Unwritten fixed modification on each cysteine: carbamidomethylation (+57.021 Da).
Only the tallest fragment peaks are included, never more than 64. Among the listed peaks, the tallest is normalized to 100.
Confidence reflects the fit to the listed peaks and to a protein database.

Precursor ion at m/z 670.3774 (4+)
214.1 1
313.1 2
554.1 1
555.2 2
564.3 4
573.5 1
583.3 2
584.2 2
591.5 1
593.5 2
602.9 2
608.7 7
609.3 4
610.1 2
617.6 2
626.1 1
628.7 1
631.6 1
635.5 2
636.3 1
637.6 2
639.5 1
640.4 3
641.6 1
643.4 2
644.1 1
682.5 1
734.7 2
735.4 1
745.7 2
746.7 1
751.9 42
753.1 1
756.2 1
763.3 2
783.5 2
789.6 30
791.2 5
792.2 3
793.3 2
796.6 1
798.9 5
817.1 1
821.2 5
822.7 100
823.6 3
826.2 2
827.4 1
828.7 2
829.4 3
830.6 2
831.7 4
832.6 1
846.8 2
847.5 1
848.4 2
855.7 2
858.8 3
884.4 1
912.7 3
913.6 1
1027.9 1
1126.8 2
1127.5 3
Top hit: NVVLPTETEVAPAK[Label:13C(6)15N(2)]DVTLLK[Label:13C(6)15N(2)]ETER[Label:13C(6)15N(4)] (0.99)
Bond coverage: 6 of 23 | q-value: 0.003 | Protein's organism: Homo sapiens | Observed mass: 2677.480 Da | Residues whose order the peaks leave open: N1-V2, P5-T8, A11-R24
Assignments: 822.7 = y22 3+, 751.9 = y20 3+, 789.6 = y21 3+, 798.9 = y14 2+, 609.3 = y16 3+, 848.4 = y15 2+

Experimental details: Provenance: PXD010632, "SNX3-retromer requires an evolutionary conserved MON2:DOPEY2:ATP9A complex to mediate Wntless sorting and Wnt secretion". Species: Homo sapiens. Sample conditions: strain: RPE-1; material: cell lysate; extract: GFP nanotrap immunoprecipitation; silac channels: GFP (light), GFP-SNX3 (medium), GFP-SNX12 (heavy). The peptides result from digestion with trypsin. Mass spectrometer LTQ Orbitrap Velos, fragmentation CID. Fragments were measured at unit resolution, so match them within 0.5 m/z.